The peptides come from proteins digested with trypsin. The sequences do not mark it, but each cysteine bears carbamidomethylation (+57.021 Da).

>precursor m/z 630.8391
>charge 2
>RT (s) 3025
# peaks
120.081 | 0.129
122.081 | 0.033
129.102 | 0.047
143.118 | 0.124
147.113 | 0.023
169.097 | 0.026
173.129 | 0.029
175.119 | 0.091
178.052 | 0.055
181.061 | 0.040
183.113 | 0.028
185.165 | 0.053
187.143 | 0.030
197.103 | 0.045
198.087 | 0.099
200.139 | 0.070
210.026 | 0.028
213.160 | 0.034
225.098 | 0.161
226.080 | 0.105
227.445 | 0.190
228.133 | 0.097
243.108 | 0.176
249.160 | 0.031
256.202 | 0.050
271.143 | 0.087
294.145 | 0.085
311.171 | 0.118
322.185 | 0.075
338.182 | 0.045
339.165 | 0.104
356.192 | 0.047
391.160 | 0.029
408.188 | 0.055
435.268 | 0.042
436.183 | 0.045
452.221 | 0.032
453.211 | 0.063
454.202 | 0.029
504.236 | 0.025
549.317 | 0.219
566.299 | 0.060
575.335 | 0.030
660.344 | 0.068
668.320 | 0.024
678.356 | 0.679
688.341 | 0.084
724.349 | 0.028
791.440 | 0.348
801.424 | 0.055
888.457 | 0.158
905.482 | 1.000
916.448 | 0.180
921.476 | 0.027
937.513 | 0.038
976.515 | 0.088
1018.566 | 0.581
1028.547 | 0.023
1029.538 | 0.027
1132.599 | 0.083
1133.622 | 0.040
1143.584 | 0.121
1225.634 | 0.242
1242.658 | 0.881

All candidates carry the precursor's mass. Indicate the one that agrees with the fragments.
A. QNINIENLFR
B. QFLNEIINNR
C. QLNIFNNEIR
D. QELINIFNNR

Answer: A

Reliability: 99%
Peak labels: 175.119 = y1 | 322.185 = y2 | 435.268 = y3 | 549.317 = y4 | 678.356 = y5 | 791.440 = y6 | 905.482 = y7 | 1018.566 = y8 | 1132.599 = y9 | 243.108 = b2 | 356.192 = b3 | 660.344 = y5-H2O | 888.457 = y7-NH3 | 225.098 = b2-H2O | 226.080 = b2-NH3 | 338.182 = b3-H2O | 339.165 = b3-NH3 | 452.221 = b4-H2O | 453.211 = b4-NH3 | 921.476 = b8-H2O | 200.139 = int NI-CO | 228.133 = int NI | 120.081 = immonium F